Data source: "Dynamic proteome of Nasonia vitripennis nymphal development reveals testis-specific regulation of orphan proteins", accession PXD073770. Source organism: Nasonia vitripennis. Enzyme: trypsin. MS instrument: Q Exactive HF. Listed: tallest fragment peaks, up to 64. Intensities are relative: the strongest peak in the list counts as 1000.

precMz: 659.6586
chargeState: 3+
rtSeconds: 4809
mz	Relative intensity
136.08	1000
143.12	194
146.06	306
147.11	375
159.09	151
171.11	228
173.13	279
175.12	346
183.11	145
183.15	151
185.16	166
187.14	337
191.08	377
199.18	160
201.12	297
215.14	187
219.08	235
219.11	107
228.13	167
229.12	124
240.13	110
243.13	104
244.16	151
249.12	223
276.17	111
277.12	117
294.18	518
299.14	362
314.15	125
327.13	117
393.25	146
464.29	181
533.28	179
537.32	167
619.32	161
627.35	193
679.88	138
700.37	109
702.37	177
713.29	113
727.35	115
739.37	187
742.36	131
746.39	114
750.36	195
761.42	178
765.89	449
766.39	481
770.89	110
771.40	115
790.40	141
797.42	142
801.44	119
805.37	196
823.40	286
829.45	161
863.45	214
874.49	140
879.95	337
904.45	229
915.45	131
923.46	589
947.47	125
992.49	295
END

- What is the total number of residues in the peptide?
  It contains 16 residues.

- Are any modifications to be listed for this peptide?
  No reportable modification.

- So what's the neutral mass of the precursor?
  It comes to 1975.954 Da, via (m/z − 1.00728) × 3.

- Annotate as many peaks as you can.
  {"147.11": "y1", "294.18": "y2", "393.25": "y3", "464.29": "y4", "627.35": "y5", "904.45": "y7", "700.37": "y11 2+", "765.89": "y12 2+", "823.40": "y13 2+", "879.95": "y14 2+", "923.46": "y15 2+", "219.08": "b2", "276.17": "y2-H2O", "314.15": "b3-H2O", "191.08": "a2", "136.08": "imm. Y", "766.39": "y12 2+ isotope"}

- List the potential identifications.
  MSLDMREPLNYYAVFK (0.99)

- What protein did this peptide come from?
  2-hydroxyacyl-CoA lyase (100123260, A0A7M7G927), residues 357 to 372.

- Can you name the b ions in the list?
  b2.

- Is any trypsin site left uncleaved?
  1 (after R6).